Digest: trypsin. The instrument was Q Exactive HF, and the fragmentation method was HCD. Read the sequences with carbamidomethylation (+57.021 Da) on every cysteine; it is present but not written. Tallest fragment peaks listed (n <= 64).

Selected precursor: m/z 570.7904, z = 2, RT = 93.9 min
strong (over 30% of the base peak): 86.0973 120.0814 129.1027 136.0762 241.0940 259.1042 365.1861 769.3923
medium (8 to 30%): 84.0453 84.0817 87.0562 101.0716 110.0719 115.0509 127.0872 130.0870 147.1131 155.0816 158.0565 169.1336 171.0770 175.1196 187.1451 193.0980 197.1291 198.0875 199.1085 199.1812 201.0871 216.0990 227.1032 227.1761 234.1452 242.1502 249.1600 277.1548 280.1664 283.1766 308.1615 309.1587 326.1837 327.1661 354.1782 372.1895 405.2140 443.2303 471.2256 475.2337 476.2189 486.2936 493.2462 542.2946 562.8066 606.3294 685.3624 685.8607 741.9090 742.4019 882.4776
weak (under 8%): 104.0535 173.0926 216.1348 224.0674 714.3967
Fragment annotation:
y1+	147.1131
y2+	234.1452
y3+	365.1861
y4+	493.2462
y5+	606.3294
y6+	769.3923
y7+	882.4776
b1+	158.0565
b2+	259.1042
b3+	372.1895
y1-H2O+	129.1027
y1-NH3+	130.0870
y2-H2O+	216.1348
y4-H2O+	475.2337
y4-NH3+	476.2189
b2-H2O+	241.0940
b3-H2O+	354.1782
internal LQ	242.1502
internal LY-CO	249.1600
internal LY	277.1548
internal YLQ	405.2140
imm Q-NH3	84.0453
imm K-NH3	84.0817
imm L/I	86.0973
imm N	87.0562
imm Q	101.0716
imm M	104.0535
imm Y	136.0762
Putative IDs:
#1 [Carbamyl]-NTLYLQMSK | very likely
Molecular formula: C49H81N13O16S; Monoisotopic mass: 1139.5645 Da; Precursor mass error: +1.5 ppm; Intensity explained: 58%; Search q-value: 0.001; Stretches of unproven order: none